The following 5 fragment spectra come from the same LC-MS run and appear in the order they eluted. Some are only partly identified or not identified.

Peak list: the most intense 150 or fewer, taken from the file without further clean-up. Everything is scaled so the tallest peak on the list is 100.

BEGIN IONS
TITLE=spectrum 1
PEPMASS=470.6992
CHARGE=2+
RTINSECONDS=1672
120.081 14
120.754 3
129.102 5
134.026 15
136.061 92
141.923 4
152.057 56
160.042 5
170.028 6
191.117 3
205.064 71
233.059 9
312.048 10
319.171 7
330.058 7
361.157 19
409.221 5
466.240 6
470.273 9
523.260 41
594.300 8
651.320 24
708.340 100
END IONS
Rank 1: EC[+57.0215]GQGFSR (good, 90%)
Peak identities: 120.081 is imm F, 409.221 is y3, 466.240 is y4, 594.300 is y5, 651.320 is y6

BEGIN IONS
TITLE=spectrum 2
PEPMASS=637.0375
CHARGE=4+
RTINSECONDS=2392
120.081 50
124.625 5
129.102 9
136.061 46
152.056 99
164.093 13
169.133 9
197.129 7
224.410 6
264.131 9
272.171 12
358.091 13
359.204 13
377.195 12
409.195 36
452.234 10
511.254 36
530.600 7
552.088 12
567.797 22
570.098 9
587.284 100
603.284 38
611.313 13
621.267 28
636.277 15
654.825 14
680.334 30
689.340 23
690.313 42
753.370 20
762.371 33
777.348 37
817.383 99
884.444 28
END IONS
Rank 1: RLLEGEDAHLSSSQFSSGSQSS[+79.9663]R (speculative, 35%) / RLLEGEDAHLSSSQFSSGSQS[+79.9663]SR (speculative, 25%) / RLLEGEDAHLSSSQFSSGS[+79.9663]QSSR (speculative, 25%)
Too few site-determining ions to place the modification firmly.
Peak identities for the first candidate: 120.081 is imm F, 511.254 is b9(2+), 567.797 is b10(2+), 603.284 is y6-98, 611.313 is b11(2+), 654.825 is b12(2+), 689.340 is b13-18(2+), 690.313 is y7-98, 753.370 is b14-18(2+), 762.371 is b14(2+), 777.348 is y8-98, 884.444 is b8

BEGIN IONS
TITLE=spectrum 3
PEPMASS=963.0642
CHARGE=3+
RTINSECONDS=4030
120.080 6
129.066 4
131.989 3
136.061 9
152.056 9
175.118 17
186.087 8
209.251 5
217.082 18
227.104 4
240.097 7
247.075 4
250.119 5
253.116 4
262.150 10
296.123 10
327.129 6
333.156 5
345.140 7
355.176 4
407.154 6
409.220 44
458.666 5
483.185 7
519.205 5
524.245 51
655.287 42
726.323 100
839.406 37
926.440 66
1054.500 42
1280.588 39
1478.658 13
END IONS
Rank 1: SEQSSMSIEFGQES[+79.9663]PEQSLAMDFSR (fair, 80%) / SEQSSMS[+79.9663]IEFGQESPEQSLAMDFSR (speculative, 10%)
Too few site-determining ions to place the modification firmly.
Peak identities for the first candidate: 120.080 is imm F, 175.118 is y1, 186.087 is int GQ, 217.082 is b2, 227.104 is int PE, 247.075 is int MD, 262.150 is y2, 327.129 is b3-18, 333.156 is int FGQ, 345.140 is b3, 409.220 is y3, 519.205 is b5, 524.245 is y4, 655.287 is y5, 726.323 is y6, 839.406 is y7, 926.440 is y8, 1054.500 is y9, 1280.588 is y11, 1478.658 is y13-98

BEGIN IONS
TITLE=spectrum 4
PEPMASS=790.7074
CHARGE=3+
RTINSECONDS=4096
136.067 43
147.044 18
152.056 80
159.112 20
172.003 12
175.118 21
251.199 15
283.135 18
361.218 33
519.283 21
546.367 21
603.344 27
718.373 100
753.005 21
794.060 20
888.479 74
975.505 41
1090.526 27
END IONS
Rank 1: S[+79.9663]VNVSLTQEELDSGLDELSVR (fair, 65%) / SVNVS[+79.9663]LTQEELDSGLDELSVR (speculative, 15%) / SVNVSLT[+79.9663]QEELDSGLDELSVR (speculative, 10%)
Too few site-determining ions to place the modification firmly.
Peak identities for the first candidate: 175.118 is y1, 361.218 is y3, 603.344 is y5, 718.373 is y6, 888.479 is y8, 975.505 is y9, 1090.526 is y10

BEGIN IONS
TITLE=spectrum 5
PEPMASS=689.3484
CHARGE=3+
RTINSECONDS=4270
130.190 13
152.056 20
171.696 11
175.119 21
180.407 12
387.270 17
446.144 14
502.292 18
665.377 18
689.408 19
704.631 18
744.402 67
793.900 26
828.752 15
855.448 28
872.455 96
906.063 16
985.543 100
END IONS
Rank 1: LSFS[+79.9663]PENILIQNQDIVR (fair, 70%) / LS[+79.9663]FSPENILIQNQDIVR (speculative, 15%)
Too few site-determining ions to place the modification firmly.
Peak identities for the first candidate: 175.119 is y1, 387.270 is y3, 502.292 is y4, 744.402 is y6, 872.455 is y7, 985.543 is y8

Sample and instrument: Species: Homo sapiens. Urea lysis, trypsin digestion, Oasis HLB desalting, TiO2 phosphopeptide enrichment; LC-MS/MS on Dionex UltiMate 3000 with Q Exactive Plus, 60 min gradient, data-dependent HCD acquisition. Sample details: material: cancer cell line. Proteolysis: trypsin. MS/MS acquired on Q Exactive Plus.